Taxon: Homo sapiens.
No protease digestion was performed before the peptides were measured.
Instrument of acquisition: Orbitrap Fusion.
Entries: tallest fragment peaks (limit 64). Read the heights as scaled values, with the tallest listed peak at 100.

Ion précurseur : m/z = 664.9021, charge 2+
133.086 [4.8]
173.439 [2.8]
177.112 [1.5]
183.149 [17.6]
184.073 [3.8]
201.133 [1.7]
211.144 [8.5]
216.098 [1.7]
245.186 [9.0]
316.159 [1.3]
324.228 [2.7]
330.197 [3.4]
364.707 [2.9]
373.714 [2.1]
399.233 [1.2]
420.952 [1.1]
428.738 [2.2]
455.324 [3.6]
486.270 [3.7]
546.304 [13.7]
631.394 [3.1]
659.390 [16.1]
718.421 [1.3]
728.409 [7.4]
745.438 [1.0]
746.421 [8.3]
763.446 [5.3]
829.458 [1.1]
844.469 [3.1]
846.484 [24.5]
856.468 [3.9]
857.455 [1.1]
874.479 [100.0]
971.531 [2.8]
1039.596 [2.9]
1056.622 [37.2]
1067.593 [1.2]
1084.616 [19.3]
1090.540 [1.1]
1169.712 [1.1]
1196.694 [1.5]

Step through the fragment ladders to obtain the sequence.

The precursor appears at m/z 664.9021 with charge 2+; its neutral mass is 1327.790 Da.

Series: b; read from: N-terminus; start: a proton (1.007):
b? 399.233: +398.226 = a gap that this step does not resolve
b? 546.304: +147.071 = F
b? 659.390: +113.086 = L/I
b? 746.421: +87.031 = S
b? 874.479: +128.058 = Q
b? 971.531: +97.052 = P
b? 1084.616: +113.085 = L/I
From the last b ion up to MH+ less water: 226.17 = maybe L/I + L/I

The steps fix <gap 398.226>FLSQPL<gap 226.17>, where a mass stands for residues that they leave open. Each L may be isoleucine.

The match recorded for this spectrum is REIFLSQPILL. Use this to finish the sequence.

398.226: REI, 398.228 by calculation
226.17: LL, 226.168 by calculation
Calculated mass 1327.786 Da; observed 1327.790 Da.

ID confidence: near certain
Fragment annotation:
m/z 245.186: y2 +LL
m/z 455.324: y4 +PI
m/z 399.233: b3 +REI
m/z 546.304: b4 +F
m/z 659.390: b5 +L
m/z 330.197: b5++
m/z 746.421: b6 +S
m/z 373.714: b6++
m/z 874.479: b7 +Q
m/z 971.531: b8 +P
m/z 486.270: b8++
m/z 1084.616: b9 +I
m/z 728.409: b6-H2O
m/z 364.707: b6-H2O++
m/z 856.468: b7-H2O
m/z 857.455: b7-NH3
m/z 428.738: b7-H2O++
m/z 1067.593: b9-NH3
m/z 631.394: a5
m/z 718.421: a6
m/z 846.484: a7
m/z 1056.622: a9
m/z 183.149: internal PI-CO
m/z 211.144: internal PI
m/z 216.098: internal SQ
m/z 324.228: internal PIL